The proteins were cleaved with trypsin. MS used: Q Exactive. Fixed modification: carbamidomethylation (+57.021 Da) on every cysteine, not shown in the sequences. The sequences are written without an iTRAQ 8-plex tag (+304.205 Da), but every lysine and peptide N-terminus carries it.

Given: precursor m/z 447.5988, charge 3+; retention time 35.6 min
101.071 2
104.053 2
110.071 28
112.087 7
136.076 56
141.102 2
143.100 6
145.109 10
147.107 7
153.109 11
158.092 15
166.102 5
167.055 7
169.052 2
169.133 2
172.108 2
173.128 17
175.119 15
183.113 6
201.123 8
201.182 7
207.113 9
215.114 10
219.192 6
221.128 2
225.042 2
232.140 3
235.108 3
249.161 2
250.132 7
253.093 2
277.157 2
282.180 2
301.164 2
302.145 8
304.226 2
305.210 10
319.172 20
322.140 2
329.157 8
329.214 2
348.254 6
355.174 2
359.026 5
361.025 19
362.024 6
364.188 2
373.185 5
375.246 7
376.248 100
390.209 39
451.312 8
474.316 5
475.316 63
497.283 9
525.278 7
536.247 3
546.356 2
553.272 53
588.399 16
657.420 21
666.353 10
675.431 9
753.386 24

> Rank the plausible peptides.
AVLSLYASGR
Confidence: high, 99%

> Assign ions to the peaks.
ion	m/z
b(1)	376.248
b(2)	475.316
immonium Y	136.076
y(5)	553.272
y(4)	390.209
y(7)	753.386
b(4)-H2O	657.420
y(3)	319.172
int LS-CO	173.128
b(3)	588.399
y(1)	175.119
y(1)-NH3	158.092
y(6)	666.353
whole tag	305.210
y(2)-NH3	215.114
int YA-CO	207.113
b(4)	675.431
y(3)-NH3	302.145
int LS	201.123
immonium R-NH3	112.087
int LS-H2O	183.113
a(1)	348.254
y(4)-NH3	373.185
y(5)-NH3	536.247
int YA	235.108
y(2)	232.140
y(3)-H2O	301.164
int SLY	364.188
int YAS	322.140

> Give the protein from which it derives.
Actin, cytoplasmic 1 (actb, P83751), residues 138 to 147 (shared; other genes: 3).